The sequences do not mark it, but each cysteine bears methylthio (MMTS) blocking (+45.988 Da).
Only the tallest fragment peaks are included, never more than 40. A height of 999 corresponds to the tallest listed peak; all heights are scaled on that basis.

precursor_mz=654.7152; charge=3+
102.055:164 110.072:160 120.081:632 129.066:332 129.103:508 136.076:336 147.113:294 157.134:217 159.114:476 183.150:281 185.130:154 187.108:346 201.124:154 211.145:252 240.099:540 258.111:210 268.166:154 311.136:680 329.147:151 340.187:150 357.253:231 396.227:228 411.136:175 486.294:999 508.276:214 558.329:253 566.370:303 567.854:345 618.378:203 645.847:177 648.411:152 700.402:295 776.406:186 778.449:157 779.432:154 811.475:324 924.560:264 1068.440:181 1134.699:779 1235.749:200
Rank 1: EQAIVSVTPLLYYKPIK - very strong
Mods: none; Formula: C94H152N20O25; Monoisotopic mass: 1961.1238 Da; Precursor error: +0.0 ppm; Intensity explained: 62%; Bonds covered: 9 of 16; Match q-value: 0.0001; Source protein: 3-hydroxy-3-methylglutaryl-coenzyme A reductase 1 (HMG1, P12683); Species: Saccharomyces cerevisiae; Order taken from the database: E1-Q2, I4-V7, P9-L10, Y13-K14, P15-I16
Peak labels:
ion	m/z
y9	1134.699
b3-H2O	311.136
b2-H2O	240.099
y1-H2O	129.103
internal VS-CO	159.114
internal VS	187.108
y9 2+	567.854
imm. Y	136.076
y6	811.475
y1	147.113
internal PL-CO	183.150
y7	924.560
internal PL	211.145
y3	357.253
internal AI-CO	157.134
b2	258.111
y10 2+	618.378
y10	1235.749
a1	102.055
internal PLLYYK	778.449
internal AI	185.130
internal VT	201.124
y5	648.411
b3	329.147

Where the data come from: The sample originates from Saccharomyces cerevisiae. Sample details: material: mitochondria; method: Orbitrap Exploris 480, DDA positive mode. Protease for the digest: trypsin.